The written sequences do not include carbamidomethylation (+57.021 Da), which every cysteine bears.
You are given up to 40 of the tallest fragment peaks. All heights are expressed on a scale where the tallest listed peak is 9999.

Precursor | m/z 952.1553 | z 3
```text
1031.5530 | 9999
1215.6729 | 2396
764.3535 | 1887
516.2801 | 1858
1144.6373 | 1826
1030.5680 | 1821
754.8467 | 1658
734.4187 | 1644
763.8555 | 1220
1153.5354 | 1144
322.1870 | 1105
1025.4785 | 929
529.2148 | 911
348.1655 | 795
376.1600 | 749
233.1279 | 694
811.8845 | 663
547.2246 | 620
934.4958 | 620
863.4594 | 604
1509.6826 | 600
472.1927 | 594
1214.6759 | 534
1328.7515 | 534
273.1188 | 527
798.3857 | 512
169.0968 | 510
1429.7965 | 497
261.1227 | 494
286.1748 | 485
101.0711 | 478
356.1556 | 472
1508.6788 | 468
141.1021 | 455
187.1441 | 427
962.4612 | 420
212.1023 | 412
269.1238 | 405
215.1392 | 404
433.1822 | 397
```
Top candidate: GGGGFGGGPGPGGLQSGQTIALPAQ[Deamidated]GLIEFR
Probability: 90%
Mods: deamidation on Q25
Formula: C126H196N36O40
Calculated monoisotopic mass: 2853.4410 Da
Matched intensity: 76%
Backbone bonds with an ion: 14 of 30
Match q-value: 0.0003
Species: Mus musculus
Measured neutral mass: 2853.444 Da
Interpreted peaks:
y2+	322.1870
y6+	734.4187
y7+	863.4594
y8+	934.4958
y9+	1031.5530
y9++	516.2801
y10+	1144.6373
y11+	1215.6729
y12+	1328.7515
y13+	1429.7965
b5+	376.1600
b6+	433.1822
b8+	547.2246
b14+	1025.4785
b15+	1153.5354
b7-H2O+	472.1927
b8-H2O+	529.2148
b19-H2O+	1508.6788
b19-NH3+	1509.6826
a5+	348.1655
internal PA-CO	141.1021
internal PA	169.0968
internal TI-CO	187.1441
internal GGP	212.1023
internal TI	215.1392
internal GGGP	269.1238
internal QSG	273.1188
internal TIA	286.1748
immonium Q	101.0711

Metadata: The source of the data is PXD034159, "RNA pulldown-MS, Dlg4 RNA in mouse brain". This sample is of Mus musculus origin. The sample: material: brain lysate; extract: RNA pulldown eluate (biotin elution). Peptides were generated by digestion with trypsin. Mass spectrometer: Q Exactive HF.